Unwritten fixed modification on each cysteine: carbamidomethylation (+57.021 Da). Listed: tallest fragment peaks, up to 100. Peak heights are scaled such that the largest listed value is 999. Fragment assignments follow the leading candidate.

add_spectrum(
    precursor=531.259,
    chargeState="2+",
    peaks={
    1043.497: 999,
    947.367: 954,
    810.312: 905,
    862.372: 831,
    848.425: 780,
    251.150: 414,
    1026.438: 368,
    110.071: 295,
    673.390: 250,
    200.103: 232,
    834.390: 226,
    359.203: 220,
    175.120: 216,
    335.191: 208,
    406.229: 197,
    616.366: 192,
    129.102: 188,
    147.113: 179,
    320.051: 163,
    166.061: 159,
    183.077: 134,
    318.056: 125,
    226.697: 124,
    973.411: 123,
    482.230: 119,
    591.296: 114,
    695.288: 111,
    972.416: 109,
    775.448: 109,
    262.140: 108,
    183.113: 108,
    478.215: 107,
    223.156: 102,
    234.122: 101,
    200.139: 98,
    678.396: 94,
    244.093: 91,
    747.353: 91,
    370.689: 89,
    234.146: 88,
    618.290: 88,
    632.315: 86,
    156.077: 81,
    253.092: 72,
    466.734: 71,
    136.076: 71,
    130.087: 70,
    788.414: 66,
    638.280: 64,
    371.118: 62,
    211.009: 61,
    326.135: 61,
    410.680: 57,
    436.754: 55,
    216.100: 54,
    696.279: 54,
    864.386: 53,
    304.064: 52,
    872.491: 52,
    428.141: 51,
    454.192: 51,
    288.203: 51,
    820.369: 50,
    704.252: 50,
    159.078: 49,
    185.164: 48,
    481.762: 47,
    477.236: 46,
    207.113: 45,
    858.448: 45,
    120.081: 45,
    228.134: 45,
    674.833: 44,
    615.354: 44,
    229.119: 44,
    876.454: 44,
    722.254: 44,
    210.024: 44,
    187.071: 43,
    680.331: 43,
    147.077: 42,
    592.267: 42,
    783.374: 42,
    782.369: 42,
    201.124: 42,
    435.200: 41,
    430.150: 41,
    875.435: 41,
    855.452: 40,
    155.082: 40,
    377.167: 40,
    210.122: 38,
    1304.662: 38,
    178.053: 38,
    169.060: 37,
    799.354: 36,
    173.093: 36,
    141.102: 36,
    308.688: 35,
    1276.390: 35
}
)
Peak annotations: 147.113 [y1 +K], 234.146 [y2 +S], 335.191 [y3 +T], 406.229 [y4 +A], 616.366 [y6 +PL], 308.688 [y6^2+], 673.390 [y7 +G], 788.414 [y8 +D], 875.435 [y9 +S], 466.734 [y10^2+ +G], 187.071 [b2 +EG], 129.102 [y1-H2O], 130.087 [y1-NH3], 169.060 [b2-H2O], 371.118 [b4-H2O], 428.141 [b5-H2O], 638.280 [b7-H2O], 159.078 [a2]
Match: EGSDGPLATSK [0.90]
Molecular formula: C43H72N12O19; Calculated mass: 1060.5037 Da; Explained intensity: 14%; From protein: Signal recognition particle receptor subunit alpha (SRPRA, P08240); Protein's organism: Homo sapiens; Observed mass: 1060.503 Da; Stretches of unproven order: P6-L7

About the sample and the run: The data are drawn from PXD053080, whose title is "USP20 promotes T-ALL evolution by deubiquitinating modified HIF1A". Species: Homo sapiens. Sample conditions: material: cell lysate immunoprecipitate; genotype: USP20-Flag overexpression; treatment: anti-Flag (USP20-Flag) pull-down. The proteins had been digested by trypsin. Acquisition was done on Orbitrap Exploris 480. Fragment peaks have been charge-reduced to 1+ wherever their charge could be determined.